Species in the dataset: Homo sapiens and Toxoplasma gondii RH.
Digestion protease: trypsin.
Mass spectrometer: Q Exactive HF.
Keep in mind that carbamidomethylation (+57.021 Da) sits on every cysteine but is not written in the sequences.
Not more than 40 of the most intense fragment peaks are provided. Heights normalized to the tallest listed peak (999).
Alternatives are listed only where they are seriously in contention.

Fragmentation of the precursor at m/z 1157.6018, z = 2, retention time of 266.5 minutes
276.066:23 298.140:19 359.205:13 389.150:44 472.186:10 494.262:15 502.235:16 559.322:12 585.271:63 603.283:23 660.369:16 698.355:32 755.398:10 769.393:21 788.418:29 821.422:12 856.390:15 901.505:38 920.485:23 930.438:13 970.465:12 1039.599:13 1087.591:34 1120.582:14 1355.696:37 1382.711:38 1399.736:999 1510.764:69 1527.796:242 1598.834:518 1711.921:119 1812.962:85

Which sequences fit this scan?
DCLLTIAQPTNWLQTSISPR, 99%

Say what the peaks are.
1399.736 y(12); 1598.834 y(14); 1527.796 y(13); 1711.921 y(15); 1812.962 y(16); 1510.764 y(13)-NH3; 585.271 b(5)-H2O; 389.150 b(3); 1382.711 y(12)-NH3; 901.505 y(8); 1087.591 y(9); 698.355 b(6)-H2O; 603.283 b(5); 276.066 b(2); 769.393 b(7)-H2O; 660.369 y(6); 502.235 b(4); 359.205 y(3); 559.322 y(5); 755.398 y(13)-H2O++

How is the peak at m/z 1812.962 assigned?
The annotation at m/z 1812.962 is y(16), which stands for the last 16 residues (TIAQPTNWLQTSISPR), charge 1+.

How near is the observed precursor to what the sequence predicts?
From the calculated m/z, 1157.5966, an error of +4.5 ppm follows.